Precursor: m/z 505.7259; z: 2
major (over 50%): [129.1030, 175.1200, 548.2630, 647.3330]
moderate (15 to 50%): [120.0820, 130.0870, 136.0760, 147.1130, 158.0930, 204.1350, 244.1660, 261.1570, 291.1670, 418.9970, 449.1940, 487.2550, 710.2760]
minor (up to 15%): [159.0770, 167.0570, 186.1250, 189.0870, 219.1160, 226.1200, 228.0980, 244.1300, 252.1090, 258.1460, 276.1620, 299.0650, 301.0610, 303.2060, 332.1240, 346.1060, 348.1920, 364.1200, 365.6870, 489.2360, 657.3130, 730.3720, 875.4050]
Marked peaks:
  175.1200 y1+ +R
  449.1940 y3+ +NC[Carbamidomethyl]
  548.2630 y4+ +V
  647.3330 y5+ +V
  364.1200 b3+ +DTM[Oxidation]
  158.0930 y1-NH3+
  730.3720 y6-CH4SO+
  346.1060 b3-H2O+
  189.0870 a2+
Peptide matches:
#1 DTM[Oxidation]VVNC[Carbamidomethyl]R (99%)
Modifications: oxidation on M3 and carbamidomethylation on C7 | Elemental formula: C38H67N13O15S2 | Monoisotopic mass: 1009.4321 Da | Explained intensity: 31% | Bonds covered: 4 of 7

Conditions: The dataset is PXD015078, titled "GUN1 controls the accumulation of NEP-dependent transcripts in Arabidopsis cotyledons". Sample origin: Arabidopsis thaliana. Experimental condition: strain: Col-0; genotype: wild type; material: seedlings (cotyledons); treatment: none (no lincomycin); time: 6 days after sowing; extract: soluble protein fraction. Digestion enzyme: trypsin. Acquisition instrument: Q Exactive.